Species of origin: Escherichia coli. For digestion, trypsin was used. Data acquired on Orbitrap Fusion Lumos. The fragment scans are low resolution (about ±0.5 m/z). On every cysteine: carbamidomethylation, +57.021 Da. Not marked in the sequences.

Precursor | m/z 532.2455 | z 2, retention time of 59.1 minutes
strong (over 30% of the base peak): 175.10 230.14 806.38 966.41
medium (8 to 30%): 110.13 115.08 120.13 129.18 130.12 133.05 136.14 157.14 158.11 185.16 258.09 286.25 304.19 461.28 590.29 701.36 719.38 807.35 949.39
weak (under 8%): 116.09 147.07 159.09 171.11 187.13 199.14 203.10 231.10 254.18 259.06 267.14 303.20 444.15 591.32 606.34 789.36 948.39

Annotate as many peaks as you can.
y1 +R 175.10, y2 +K 303.20, y4 +GT 461.28, y5 +E 590.29, y6 +E 719.38, y7 +S 806.38, y8 +C 966.41, b2 +PC 258.09, y1-H2O 157.14, y1-NH3 158.11, y2-NH3 286.25, y4-NH3 444.15, y6-H2O 701.36, y7-NH3 789.36, y8-H2O 948.39, y8-NH3 949.39, a2 230.14, y5 M+1 591.32, y7 M+1 807.35

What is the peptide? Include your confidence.
PCSEEGTKR (confidence 99%)

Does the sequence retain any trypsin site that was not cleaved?
Uncut after K8; total 1.